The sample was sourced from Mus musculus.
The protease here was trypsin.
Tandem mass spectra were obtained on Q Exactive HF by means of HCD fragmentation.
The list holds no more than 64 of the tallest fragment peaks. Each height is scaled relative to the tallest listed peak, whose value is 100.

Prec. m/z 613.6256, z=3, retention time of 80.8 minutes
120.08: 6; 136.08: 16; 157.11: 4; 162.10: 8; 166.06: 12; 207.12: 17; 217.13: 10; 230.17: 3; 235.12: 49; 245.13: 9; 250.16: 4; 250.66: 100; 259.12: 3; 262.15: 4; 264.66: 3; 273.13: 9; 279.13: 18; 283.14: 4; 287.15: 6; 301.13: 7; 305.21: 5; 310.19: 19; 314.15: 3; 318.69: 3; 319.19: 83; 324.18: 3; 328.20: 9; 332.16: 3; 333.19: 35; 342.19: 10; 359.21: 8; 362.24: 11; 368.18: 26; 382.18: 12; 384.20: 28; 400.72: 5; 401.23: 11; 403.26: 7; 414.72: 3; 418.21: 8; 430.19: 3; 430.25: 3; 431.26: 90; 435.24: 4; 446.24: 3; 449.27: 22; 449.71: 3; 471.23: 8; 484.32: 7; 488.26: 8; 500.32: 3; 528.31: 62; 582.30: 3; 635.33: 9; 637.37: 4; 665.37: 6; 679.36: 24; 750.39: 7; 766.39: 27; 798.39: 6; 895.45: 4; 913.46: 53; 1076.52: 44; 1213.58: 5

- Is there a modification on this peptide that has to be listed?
  Yes, modified as follows: a TMTpro tag on the N-terminus and phosphorylation on S2.

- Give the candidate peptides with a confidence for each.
  [+304.2071]-GS[+79.9663]PHYFSPFRPY
Confidence: firm, 99%

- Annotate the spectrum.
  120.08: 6 [imm(F)]; 136.08: 16 [imm(Y)]; 157.11: 4 [?]; 162.10: 8 [?]; 166.06: 12 [?]; 207.12: 17 [int. PH-CO]; 217.13: 10 [int. PF-CO]; 230.17: 3 [?]; 235.12: 49 [int. PH]; 245.13: 9 [int. PF]; 250.16: 4 [?]; 250.66: 100 [?]; 259.12: 3 [?]; 262.15: 4 [?]; 264.66: 3 [?]; 273.13: 9 [int. HY-CO]; 279.13: 18 [y2]; 283.14: 4 [y4-NH3 2+]; 287.15: 6 [?]; 301.13: 7 [int. HY]; 305.21: 5 [tag ion]; 310.19: 19 [?]; 314.15: 3 [int. FSP-H2O]; 318.69: 3 [?]; 319.19: 83 [?]; 324.18: 3 [?]; 328.20: 9 [?]; 332.16: 3 [int. FSP]; 333.19: 35 [b4-H3PO4 2+]; 342.19: 10 [?]; 359.21: 8 [?]; 362.24: 11 [b1]; 368.18: 26 [?]; 382.18: 12 [b4 2+]; 384.20: 28 [?]; 400.72: 5 [?]; 401.23: 11 [int. PFR]; 403.26: 7 [?]; 414.72: 3 [b5-H3PO4 2+]; 418.21: 8 [y3-NH3]; 430.19: 3 [?]; 430.25: 3 [?]; 431.26: 90 [b2-H3PO4]; 435.24: 4 [y3]; 446.24: 3 [?]; 449.27: 22 [?]; 449.71: 3 [?]; 471.23: 8 [?]; 484.32: 7 [?]; 488.26: 8 [int. SPFR]; 500.32: 3 [?]; 528.31: 62 [b3-H3PO4]; 582.30: 3 [y4]; 635.33: 9 [?]; 637.37: 4 [?]; 665.37: 6 [b4-H3PO4]; 679.36: 24 [y5]; 750.39: 7 [?]; 766.39: 27 [y6]; 798.39: 6 [?]; 895.45: 4 [y7-H2O]; 913.46: 53 [y7]; 1076.52: 44 [y8]; 1213.58: 5 [y9]

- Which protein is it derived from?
  Serine/arginine-rich splicing factor 9 (Srsf9, Q9D0B0), residues 211 to 222.

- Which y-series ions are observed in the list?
  y2, y3, y4, y5, y6, y7, y8 and y9.